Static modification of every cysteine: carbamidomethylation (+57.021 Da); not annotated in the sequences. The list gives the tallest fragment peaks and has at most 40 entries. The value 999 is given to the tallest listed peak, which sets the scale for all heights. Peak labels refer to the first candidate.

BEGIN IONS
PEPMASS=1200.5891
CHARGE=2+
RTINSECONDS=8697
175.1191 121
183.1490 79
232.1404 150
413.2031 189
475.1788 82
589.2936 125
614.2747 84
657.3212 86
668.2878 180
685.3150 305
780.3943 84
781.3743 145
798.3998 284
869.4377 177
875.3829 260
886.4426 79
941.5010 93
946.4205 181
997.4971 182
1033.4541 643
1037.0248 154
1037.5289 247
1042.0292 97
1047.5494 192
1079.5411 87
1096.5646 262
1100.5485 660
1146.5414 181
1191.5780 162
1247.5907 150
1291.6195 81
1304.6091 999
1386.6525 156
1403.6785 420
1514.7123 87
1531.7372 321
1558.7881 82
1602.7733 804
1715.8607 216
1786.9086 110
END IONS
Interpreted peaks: 175.1191 (y1 +R), 232.1404 (y2 +G), 589.2936 (y5 +EEV), 875.3829 (y8 +GND), 946.4205 (y9 +A), 1033.4541 (y10 +S), 1146.5414 (y11 +I), 1247.5907 (y12 +T), 1304.6091 (y13 +G), 1403.6785 (y14 +V), 1531.7372 (y15 +Q), 1602.7733 (y16 +A), 1715.8607 (y17 +I), 1786.9086 (y18 +A), 413.2031 (b4), 614.2747 (b6 +SN), 685.3150 (b7 +A), 798.3998 (b8 +I), 869.4377 (b9 +A), 997.4971 (b10 +Q), 1096.5646 (b11 +V), 1386.6525 (y14-NH3), 1514.7123 (y15-NH3), 668.2878 (b7-NH3), 780.3943 (b8-H2O), 781.3743 (b8-NH3), 1079.5411 (b11-NH3), 183.1490 (a2), 657.3212 (a7), 1191.5780 (precursor-H2O^2)
Top hit: PISDSNAIAQVGTISAGNDEEVGR
Confidence: very strong
Modified residues: none
Precursor error: +3.0 ppm
Explained intensity: 80%
Backbone bonds with an ion: 15 of 23
Cleavage: one end was not made by the enzyme

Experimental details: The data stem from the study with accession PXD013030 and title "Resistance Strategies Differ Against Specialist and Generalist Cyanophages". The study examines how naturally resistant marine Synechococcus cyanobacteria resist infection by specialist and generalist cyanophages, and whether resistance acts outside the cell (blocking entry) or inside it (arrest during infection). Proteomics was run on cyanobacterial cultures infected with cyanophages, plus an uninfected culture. Recorded for this sample: organism: Synechococcus; treatment: cyanophage infection. Peptides were generated by digestion with trypsin. Run on Q Exactive, fragmented with HCD.